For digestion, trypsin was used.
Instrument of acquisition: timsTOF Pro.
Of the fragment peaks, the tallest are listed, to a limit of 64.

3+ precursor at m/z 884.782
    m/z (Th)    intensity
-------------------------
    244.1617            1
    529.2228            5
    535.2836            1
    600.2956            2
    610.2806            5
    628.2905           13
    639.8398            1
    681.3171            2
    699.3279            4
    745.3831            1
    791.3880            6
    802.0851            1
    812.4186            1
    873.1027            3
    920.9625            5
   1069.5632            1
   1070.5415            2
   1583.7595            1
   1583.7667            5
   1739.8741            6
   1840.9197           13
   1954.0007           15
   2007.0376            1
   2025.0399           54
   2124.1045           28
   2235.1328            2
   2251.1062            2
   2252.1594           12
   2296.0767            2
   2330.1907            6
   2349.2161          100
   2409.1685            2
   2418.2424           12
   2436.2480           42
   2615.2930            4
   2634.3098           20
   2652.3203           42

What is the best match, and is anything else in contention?
TDSPQVALTRPGETQTYTWYLPK (confidence 0.99)

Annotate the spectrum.
2349.2161 → y20+
2025.0399 → y17+
2652.3203 → prec+
2436.2480 → y21+
2124.1045 → y18+
1954.0007 → y16+
628.2905 → b6+
1840.9197 → y15+
2418.2424 → y21-H2O+
2252.1594 → y19+
791.3880 → b15++
1739.8741 → y14+
920.9625 → y15++
610.2806 → b6-H2O+
529.2228 → b5+
1583.7667 → y13+
699.3279 → b7+
600.2956 → a6+
2296.0767 → b20+
2235.1328 → y19-NH3+
681.3171 → b7-H2O+
2409.1685 → b21+
812.4186 → b8+
2007.0376 → y17-H2O+
535.2836 → b10++
244.1617 → y2+
1069.5632 → b10+

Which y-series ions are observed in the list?
y2, y13, y14, y15, y16, y17, y18, y19, y20 and y21.

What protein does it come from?
ferroxidase (cp, A0A6P6J1W4, Carassius auratus), residues 854 to 876.